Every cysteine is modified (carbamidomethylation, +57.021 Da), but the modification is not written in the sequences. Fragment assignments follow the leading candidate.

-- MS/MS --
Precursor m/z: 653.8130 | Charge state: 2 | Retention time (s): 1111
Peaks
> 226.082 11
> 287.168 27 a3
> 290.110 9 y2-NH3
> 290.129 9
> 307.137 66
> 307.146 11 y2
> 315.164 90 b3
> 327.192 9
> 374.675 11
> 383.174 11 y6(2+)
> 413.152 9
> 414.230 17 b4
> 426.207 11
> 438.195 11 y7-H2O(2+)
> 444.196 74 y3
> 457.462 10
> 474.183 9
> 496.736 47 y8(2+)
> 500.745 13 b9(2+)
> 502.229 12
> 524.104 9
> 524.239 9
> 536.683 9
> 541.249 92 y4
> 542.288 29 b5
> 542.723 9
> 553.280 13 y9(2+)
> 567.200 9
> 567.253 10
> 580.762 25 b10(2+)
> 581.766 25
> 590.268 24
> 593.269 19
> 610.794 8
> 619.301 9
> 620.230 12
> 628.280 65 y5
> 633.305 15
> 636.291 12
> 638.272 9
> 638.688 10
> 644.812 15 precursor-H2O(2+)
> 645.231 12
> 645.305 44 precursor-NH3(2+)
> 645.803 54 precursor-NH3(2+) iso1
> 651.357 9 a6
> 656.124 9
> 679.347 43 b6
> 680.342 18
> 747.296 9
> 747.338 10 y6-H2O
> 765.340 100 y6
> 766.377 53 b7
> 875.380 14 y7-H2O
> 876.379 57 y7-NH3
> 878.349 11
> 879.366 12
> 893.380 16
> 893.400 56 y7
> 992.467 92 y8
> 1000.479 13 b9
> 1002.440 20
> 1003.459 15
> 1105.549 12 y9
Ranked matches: {"SNIVQHSPHCK": 0.99}
Calculated monoisotopic mass: 1305.6248 Da | Share of listed intensity explained: 70% | Measured neutral mass: 1305.611 Da | Termini: one end was not made by the enzyme | Order taken from the database: S1-N2

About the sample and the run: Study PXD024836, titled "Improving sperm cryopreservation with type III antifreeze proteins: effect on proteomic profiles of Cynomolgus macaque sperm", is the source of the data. The sample: organism: Macaca fascicularis; material: sperm. The digestion used trypsin. The peptides were measured on timsTOF Pro.